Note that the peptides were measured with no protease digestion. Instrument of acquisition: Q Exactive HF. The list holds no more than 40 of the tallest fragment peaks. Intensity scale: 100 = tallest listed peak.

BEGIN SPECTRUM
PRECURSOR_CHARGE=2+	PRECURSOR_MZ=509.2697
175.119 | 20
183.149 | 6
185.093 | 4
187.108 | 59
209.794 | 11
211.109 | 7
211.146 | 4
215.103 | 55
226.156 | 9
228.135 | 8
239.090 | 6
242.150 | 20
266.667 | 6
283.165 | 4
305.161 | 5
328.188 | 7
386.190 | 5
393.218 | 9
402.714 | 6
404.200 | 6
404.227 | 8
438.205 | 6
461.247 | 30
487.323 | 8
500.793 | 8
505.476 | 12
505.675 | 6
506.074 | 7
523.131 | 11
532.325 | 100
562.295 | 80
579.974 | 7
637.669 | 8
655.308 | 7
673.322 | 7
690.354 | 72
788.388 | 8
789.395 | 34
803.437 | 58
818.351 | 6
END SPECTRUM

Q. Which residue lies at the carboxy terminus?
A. Arginine (R)

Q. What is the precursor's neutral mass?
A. 1016.525 Da [(m/z − 1.00728) × 2].

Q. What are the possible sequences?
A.
1) DVLQTGTQR, confident, 99%

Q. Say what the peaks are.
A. 175.119 = y1; 404.227 = y3; 461.247 = y4; 562.295 = y5; 690.354 = y6; 803.437 = y7; 215.103 = b2; 328.188 = b3; 673.322 = y6-NH3; 393.218 = y7-H2O++; 187.108 = a2; 242.150 = int(LQ)

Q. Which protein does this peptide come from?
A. Upstream stimulatory factor 2 (USF2, Q15853), residues 204 to 212.

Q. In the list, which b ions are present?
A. b2 and b3.